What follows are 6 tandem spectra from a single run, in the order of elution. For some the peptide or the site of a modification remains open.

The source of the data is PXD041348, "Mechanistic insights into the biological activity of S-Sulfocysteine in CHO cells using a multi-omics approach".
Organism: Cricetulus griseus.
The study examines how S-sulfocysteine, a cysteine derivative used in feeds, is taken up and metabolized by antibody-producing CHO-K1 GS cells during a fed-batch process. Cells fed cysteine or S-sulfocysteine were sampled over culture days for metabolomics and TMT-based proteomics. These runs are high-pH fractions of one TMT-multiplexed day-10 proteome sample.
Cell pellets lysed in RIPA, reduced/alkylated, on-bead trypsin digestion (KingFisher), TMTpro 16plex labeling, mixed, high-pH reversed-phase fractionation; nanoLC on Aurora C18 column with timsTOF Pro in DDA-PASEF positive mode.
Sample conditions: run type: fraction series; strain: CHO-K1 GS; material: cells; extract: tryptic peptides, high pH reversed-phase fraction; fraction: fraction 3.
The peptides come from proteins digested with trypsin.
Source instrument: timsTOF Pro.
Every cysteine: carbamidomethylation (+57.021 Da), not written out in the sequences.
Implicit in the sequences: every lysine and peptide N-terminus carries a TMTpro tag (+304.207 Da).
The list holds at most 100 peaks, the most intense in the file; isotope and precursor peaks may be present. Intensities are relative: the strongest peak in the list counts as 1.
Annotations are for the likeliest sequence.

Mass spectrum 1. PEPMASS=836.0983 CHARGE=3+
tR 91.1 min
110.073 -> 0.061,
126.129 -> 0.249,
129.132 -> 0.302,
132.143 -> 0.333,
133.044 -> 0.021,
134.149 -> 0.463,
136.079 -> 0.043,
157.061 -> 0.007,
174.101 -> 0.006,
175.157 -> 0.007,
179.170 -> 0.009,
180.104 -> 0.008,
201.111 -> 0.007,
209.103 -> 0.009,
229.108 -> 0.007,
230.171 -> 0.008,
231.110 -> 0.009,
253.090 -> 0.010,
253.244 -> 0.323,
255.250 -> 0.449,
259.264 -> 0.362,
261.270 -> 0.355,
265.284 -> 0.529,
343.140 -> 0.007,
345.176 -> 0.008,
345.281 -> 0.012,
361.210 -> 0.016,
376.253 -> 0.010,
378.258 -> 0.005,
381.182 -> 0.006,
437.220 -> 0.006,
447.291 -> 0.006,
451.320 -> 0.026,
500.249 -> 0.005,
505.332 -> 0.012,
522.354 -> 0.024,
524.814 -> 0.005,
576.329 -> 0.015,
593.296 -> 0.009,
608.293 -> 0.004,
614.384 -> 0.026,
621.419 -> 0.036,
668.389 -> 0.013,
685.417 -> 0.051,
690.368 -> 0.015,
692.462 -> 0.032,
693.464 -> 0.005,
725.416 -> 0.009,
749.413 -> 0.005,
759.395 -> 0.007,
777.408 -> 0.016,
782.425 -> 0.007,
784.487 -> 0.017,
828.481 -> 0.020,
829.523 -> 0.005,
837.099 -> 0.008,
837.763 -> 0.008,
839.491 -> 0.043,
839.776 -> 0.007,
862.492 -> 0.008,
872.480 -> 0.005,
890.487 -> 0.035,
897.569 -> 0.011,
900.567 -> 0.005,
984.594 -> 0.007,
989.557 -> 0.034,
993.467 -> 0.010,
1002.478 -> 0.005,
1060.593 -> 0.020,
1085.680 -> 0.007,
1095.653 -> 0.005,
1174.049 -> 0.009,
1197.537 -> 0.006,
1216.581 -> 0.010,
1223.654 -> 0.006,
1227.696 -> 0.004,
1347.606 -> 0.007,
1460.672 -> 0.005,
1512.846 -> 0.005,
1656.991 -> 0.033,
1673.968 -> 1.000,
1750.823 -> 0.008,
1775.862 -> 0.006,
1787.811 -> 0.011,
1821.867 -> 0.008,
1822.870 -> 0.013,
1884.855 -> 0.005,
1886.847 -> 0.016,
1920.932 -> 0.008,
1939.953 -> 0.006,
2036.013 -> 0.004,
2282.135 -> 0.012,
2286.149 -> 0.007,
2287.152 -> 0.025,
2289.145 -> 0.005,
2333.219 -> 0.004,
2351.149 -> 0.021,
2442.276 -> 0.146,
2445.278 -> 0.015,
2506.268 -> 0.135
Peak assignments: 110.073 is immonium H; 126.129 is tag reporter; 129.132 is tag reporter; 132.143 is tag reporter; 133.044 is immonium C(cam); 134.149 is tag reporter; 451.320 is y1; 505.332 is b2; 522.354 is y2; 621.419 is y3; 668.389 is b3; 692.462 is y4; 693.464 is y4 M+1; 725.416 is b4; 782.425 is b5; 829.523 is y5; 900.567 is y6; 1197.537 is b9-H2O; 1750.823 is b14-CH4SO; 1821.867 is y15-NH3; 1822.870 is y15-NH3 M+1; 1920.932 is b16-CH4SO; 2506.268 is parent
ID: TVYGGGCSEMLM(ox)AHAVAK
Match probability: 0.55
Not ruled out: TVYGGGCSEM(ox)LMAHAVAK, probability 0.35
Neutral mass: 2505.273 Da

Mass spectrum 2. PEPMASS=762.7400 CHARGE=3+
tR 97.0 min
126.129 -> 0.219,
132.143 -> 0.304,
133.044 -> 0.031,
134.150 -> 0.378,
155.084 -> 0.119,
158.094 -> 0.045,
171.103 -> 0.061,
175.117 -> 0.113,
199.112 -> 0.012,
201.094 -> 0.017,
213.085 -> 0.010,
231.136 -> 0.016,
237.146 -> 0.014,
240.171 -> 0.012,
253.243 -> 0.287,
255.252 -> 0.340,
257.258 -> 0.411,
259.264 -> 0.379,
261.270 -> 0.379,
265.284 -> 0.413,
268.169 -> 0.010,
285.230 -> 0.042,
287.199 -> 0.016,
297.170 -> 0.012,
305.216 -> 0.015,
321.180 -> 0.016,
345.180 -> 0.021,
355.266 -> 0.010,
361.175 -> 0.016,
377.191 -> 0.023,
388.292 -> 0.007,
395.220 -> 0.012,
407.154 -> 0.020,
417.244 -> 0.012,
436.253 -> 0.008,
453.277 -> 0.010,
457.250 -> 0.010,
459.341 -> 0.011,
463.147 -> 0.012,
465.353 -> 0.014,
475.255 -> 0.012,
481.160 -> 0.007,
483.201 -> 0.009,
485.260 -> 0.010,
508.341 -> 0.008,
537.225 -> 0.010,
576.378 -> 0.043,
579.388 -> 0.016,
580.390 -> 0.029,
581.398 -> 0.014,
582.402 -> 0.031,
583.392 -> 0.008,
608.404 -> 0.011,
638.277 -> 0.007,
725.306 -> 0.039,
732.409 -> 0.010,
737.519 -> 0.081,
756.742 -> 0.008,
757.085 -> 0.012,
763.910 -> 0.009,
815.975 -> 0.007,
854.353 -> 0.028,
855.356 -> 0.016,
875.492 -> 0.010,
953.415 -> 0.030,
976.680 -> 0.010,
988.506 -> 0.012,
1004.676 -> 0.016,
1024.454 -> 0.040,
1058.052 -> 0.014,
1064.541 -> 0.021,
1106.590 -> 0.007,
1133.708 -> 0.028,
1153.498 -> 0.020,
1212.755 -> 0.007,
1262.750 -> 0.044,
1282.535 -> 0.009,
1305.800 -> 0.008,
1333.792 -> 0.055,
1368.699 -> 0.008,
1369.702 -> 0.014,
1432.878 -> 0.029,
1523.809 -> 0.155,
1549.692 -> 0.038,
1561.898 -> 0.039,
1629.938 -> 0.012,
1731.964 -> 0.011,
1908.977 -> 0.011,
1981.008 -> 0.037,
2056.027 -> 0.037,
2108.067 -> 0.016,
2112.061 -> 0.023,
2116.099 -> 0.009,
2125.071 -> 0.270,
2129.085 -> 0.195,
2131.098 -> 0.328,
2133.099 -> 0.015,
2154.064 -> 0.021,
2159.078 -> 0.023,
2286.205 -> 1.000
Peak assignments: 126.129 is tag reporter; 132.143 is tag reporter; 133.044 is immonium C(cam); 134.150 is tag reporter; 158.094 is y1-NH3; 175.117 is y1; 305.216 is cleaved tag; 377.191 is y3; 537.225 is y4; 638.277 is y5; 725.306 is y6; 737.519 is b1; 756.742 is parent-H2O^3; 815.975 is b10-H2O^2; 854.353 is y7; 855.356 is y7 M+1; 875.492 is b11^2; 953.415 is y8; 976.680 is a4; 1004.676 is b4; 1024.454 is y9; 1133.708 is b5; 1153.498 is y10; 1262.750 is b6; 1282.535 is y11; 1305.800 is a7; 1333.792 is b7; 1432.878 is b8; 1549.692 is y14; 1561.898 is b9; 1731.964 is b11-H2O; 2112.061 is b14; 2286.205 is parent
ID: KPGLEEAVESTCAMR
Match probability: 0.90
Modifications: only the fixed ones
Calculated monoisotopic mass: 2285.2005 Da
Error: -1.0 ppm
Neutral mass: 2285.198 Da
Order taken from the database: P2-L4, A13-M14

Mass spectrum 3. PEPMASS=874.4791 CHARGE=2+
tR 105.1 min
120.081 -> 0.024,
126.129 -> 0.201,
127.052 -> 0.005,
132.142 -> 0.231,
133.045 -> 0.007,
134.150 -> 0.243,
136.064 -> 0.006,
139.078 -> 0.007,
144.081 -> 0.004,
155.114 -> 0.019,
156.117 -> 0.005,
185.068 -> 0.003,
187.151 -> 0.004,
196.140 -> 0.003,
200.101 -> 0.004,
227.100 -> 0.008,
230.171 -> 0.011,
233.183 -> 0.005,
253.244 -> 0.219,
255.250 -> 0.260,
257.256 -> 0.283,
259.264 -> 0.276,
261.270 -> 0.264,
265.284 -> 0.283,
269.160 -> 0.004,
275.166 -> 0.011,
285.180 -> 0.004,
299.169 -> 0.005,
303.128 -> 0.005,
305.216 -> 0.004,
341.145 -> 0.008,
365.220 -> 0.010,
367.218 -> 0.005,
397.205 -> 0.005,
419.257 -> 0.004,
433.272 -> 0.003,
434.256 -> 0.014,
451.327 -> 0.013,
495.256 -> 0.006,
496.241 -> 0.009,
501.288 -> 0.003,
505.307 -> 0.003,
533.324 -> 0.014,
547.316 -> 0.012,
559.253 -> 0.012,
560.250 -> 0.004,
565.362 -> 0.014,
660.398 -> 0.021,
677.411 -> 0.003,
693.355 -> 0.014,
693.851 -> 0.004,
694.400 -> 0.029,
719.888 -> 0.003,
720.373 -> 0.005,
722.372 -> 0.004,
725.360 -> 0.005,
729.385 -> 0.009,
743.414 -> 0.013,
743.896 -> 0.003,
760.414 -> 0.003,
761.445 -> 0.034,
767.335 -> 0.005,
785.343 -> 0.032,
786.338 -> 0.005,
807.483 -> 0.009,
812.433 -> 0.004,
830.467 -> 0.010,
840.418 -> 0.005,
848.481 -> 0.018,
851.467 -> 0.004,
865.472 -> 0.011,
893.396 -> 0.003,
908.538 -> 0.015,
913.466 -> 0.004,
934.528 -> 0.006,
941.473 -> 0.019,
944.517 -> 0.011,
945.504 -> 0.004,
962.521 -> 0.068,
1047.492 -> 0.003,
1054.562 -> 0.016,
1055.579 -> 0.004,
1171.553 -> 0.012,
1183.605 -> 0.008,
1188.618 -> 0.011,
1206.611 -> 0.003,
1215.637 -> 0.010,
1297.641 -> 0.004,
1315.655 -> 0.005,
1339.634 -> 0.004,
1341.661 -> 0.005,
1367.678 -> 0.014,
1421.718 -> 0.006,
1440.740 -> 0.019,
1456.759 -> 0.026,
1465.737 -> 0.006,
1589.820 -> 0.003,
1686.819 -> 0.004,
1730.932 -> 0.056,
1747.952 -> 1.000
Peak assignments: 120.081 is immonium F; 126.129 is tag reporter; 132.142 is tag reporter; 134.150 is tag reporter; 305.216 is cleaved tag; 434.256 is b1; 533.324 is b2; 565.362 is y2; 693.355 is b3; 694.400 is y3; 807.483 is y4; 812.433 is a4; 840.418 is b4; 865.472 is parent-H2O^2; 908.538 is y5; 941.473 is b5; 1054.562 is b6; 1183.605 is b7; 1215.637 is y7; 1297.641 is b8; 1747.952 is parent
ID: EVCFTIENK
Match probability: 0.90
Modifications: only the fixed ones
Calculated monoisotopic mass: 1746.9472 Da
Error: -2.0 ppm
Neutral mass: 1746.944 Da
Order taken from the database: none

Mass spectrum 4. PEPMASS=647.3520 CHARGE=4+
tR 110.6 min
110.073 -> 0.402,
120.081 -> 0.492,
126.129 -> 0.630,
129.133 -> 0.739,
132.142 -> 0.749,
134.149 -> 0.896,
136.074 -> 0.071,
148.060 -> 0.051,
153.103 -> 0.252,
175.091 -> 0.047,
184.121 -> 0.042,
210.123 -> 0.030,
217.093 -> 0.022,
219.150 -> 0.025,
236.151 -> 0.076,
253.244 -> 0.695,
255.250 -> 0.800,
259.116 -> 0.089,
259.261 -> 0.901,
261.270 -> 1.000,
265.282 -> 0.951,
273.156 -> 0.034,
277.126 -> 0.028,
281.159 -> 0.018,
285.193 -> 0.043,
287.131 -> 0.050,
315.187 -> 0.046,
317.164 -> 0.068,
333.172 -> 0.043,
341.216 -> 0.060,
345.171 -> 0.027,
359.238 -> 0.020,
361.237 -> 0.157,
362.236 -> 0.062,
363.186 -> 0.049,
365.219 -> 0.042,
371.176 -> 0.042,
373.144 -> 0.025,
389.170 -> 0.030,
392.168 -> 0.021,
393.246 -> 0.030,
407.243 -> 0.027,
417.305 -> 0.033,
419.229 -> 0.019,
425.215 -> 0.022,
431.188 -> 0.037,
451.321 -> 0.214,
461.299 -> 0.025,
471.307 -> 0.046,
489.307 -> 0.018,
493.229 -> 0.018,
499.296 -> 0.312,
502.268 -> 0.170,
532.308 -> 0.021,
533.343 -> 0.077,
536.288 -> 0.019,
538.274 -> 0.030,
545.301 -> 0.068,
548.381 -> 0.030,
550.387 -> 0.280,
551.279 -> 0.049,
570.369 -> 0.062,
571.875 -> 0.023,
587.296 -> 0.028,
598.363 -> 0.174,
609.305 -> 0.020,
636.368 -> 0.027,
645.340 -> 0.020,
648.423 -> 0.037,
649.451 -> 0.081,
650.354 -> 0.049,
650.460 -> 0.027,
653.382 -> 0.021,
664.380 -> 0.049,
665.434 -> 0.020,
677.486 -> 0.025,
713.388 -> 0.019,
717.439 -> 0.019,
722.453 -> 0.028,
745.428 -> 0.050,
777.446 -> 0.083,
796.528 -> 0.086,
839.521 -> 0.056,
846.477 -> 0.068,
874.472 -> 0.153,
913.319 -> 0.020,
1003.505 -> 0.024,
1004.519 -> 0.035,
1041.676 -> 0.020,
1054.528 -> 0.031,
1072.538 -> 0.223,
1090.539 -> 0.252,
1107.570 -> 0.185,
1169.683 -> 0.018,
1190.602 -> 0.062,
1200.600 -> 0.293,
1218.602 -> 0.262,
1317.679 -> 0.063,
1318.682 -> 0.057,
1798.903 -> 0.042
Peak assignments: 110.073 is immonium H; 120.081 is immonium F; 126.129 is tag reporter; 129.133 is tag reporter; 132.142 is tag reporter; 134.149 is tag reporter; 362.236 is b1; 451.321 is y1; 471.307 is a2; 499.296 is b2; 502.268 is b6^2; 550.387 is y2; 570.369 is a3; 598.363 is b3; 649.451 is y3; 650.460 is y3 M+1; 717.439 is a4; 745.428 is b4; 796.528 is y4; 846.477 is a5; 874.472 is b5; 1003.505 is b6; 1072.538 is b7-H2O; 1090.539 is b7; 1200.600 is b8-H2O; 1218.602 is b8; 1317.679 is b9; 1318.682 is b9 M+1
ID: GHVFEESQVAGTPM(ox)FVVK
Match probability: 0.99
Modifications: oxidation on M14
Calculated monoisotopic mass: 2585.3809 Da
Error: -0.8 ppm
Neutral mass: 2585.379 Da
Order taken from the database: A10-M14

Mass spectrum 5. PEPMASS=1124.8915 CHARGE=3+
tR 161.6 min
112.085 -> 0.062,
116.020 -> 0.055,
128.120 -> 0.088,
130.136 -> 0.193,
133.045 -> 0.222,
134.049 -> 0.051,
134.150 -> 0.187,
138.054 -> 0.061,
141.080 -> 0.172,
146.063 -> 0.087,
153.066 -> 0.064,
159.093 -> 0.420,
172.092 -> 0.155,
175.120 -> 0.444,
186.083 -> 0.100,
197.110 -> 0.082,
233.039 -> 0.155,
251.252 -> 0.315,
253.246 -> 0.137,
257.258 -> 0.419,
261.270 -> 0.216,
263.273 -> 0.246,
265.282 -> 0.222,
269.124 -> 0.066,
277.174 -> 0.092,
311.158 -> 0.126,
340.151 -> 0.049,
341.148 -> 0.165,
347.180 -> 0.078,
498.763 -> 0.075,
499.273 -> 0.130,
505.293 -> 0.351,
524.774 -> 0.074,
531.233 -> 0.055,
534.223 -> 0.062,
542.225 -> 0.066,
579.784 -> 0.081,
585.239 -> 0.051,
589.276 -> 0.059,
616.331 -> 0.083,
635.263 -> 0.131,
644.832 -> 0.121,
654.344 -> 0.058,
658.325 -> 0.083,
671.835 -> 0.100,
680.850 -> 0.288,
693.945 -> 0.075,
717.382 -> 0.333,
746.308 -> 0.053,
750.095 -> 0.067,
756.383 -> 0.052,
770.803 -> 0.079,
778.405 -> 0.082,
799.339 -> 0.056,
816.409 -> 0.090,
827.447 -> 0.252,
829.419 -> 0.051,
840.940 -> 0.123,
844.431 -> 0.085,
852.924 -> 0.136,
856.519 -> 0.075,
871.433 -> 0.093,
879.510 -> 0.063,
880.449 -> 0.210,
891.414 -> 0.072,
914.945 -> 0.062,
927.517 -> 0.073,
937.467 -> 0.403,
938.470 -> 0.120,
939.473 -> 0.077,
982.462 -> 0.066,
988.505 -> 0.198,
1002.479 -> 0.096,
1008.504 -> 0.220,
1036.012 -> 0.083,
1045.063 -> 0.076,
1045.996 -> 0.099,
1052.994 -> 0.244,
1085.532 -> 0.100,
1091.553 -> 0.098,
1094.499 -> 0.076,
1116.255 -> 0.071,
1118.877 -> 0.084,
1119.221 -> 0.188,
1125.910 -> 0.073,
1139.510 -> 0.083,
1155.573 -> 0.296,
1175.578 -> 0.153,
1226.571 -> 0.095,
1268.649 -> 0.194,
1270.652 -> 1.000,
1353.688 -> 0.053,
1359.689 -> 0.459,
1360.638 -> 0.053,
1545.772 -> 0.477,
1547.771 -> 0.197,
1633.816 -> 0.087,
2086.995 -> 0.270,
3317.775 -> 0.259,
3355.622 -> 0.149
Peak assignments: 112.085 is immonium R-NH3; 130.136 is tag reporter; 134.150 is tag reporter; 159.093 is immonium W; 175.120 is y1; 505.293 is b2; 616.331 is y5; 717.382 is y6; 827.447 is b5; 880.449 is y7; 937.467 is y8; 938.470 is y8 M+1; 939.473 is y8 M+2; 1008.504 is y9; 1118.877 is parent-H2O^3; 1119.221 is parent-NH3^3; 1155.573 is y10; 1175.578 is b8; 1268.649 is y11; 1270.652 is b9-H2O; 1359.689 is b10; 1545.772 is b11; 2086.995 is b17-H2O
ID: AEPPQCTSLAWSADGQTLFAGYTDNLVR
Match probability: 0.90
Modifications: only the fixed ones
Calculated monoisotopic mass: 3371.6417 Da
Error: +3.3 ppm
Neutral mass: 3371.653 Da
Order taken from the database: A1-E2, P3-Q5, C6-S8, L9-A10, S12-T17, D24-V27

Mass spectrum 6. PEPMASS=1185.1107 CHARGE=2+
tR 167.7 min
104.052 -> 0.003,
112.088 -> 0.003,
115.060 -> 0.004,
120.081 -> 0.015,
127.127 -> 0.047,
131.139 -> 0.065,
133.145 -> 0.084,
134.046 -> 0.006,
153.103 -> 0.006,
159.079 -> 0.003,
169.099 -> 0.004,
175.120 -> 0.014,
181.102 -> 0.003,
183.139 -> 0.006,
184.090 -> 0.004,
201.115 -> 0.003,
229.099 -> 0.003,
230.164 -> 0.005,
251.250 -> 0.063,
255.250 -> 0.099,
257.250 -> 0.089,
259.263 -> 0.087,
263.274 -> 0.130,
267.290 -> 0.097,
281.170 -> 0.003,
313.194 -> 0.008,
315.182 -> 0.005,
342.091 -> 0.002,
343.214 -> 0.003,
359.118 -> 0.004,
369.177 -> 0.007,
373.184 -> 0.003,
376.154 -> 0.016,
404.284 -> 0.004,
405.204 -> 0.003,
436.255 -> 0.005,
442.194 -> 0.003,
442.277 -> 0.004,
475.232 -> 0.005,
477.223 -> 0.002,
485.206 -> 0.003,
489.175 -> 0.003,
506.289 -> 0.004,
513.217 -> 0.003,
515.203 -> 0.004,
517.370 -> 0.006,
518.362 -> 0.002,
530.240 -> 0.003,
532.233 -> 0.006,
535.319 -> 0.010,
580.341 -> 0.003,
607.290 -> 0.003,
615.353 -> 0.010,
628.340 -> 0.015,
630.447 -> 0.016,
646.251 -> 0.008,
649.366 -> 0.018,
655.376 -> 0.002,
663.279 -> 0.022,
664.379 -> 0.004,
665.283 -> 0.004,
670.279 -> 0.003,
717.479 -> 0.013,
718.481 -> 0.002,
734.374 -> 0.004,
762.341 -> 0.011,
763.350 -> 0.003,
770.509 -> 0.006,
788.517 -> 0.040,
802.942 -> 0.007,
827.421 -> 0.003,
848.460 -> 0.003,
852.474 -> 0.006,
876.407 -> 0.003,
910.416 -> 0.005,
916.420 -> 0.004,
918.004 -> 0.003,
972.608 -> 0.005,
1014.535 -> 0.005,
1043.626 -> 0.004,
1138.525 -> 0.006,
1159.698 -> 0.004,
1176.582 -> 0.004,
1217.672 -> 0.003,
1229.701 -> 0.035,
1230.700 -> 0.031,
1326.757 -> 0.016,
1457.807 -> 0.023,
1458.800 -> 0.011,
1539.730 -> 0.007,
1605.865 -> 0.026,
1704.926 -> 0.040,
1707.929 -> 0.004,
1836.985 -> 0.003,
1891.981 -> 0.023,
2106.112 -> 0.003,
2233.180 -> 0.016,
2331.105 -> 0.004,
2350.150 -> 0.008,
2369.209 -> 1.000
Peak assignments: 104.052 is immonium M; 112.088 is immonium R-NH3; 120.081 is immonium F; 127.127 is tag reporter; 131.139 is tag reporter; 133.145 is tag reporter; 175.120 is y1; 436.255 is b1; 442.277 is y4; 535.319 is b2; 628.340 is y6; 649.366 is b3; 1014.535 is y10; 1176.582 is parent-NH3^2; 2369.209 is parent
ID: MVNPTVFFDISADGEPLGR
Match probability: 0.60
Neutral mass: 2368.207 Da